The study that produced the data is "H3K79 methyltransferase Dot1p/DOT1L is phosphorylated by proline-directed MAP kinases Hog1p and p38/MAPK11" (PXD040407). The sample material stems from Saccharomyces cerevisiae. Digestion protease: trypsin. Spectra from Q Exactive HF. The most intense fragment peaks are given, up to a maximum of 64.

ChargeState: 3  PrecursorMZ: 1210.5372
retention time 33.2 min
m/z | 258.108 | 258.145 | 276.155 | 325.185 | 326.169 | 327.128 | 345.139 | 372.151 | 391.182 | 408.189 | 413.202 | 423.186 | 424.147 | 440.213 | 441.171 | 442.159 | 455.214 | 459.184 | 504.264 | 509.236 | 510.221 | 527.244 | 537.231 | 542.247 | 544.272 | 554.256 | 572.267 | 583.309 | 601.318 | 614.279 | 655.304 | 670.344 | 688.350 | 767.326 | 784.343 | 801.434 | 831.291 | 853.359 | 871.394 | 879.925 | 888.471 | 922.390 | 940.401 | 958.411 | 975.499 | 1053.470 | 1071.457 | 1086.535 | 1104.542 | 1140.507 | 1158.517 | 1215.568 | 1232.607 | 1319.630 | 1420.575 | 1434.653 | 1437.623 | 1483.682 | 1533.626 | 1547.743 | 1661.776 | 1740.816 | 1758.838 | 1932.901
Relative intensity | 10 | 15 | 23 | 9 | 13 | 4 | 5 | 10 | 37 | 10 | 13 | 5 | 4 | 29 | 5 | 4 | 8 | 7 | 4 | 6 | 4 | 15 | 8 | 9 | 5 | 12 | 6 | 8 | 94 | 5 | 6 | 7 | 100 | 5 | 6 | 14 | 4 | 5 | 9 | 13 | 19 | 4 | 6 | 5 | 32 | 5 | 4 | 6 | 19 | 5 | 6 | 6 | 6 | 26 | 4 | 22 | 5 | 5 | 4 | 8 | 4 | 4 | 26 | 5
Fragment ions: internal QE 258.108, y2-H2O 258.145, y2 276.155, internal PNL 325.185, internal PID 326.169, internal QES-H2O 327.128, internal QES 345.139, b4 372.151, y3 391.182, internal SPID 413.202, internal PNLD 440.213, b5-H2O 441.171, b5-NH3 442.159, internal PIDE 455.214, b5 459.184, y4 504.264, internal PNLDS 527.244, a6 544.272, b6-H2O 554.256, b6 572.267, y5-H2O 583.309, y5 601.318, internal PNLDSQ 655.304, y6-H2O 670.344, y6 688.350, y7 801.434, y16²⁺ 879.925, y8 888.471, y9 975.499, y10-H2O 1086.535, y10 1104.542, y11-NH3 1215.568, y11 1232.607, y12 1319.630, y13 1434.653, y14 1547.743, y15 1661.776, y16-H2O 1740.816, y16 1758.838, y18 1932.901
Ranked matches:
- GGQESISNNNSDSFIM[+15.9949]SSPNLDSQESSISPIDEK (confidence 0.99)
PTMs: oxidation on M16 | Elemental formula: C147H233N41O64S | Theoretical neutral mass: 3628.5959 Da | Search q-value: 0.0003 | From protein: Histone-lysine N-methyltransferase, H3 lysine-79 specific (DOT1, Q04089) | Protein positions: 2-35 | Organism: Saccharomyces cerevisiae | Order taken from the database: G1-E4, S7-M16, E33-K34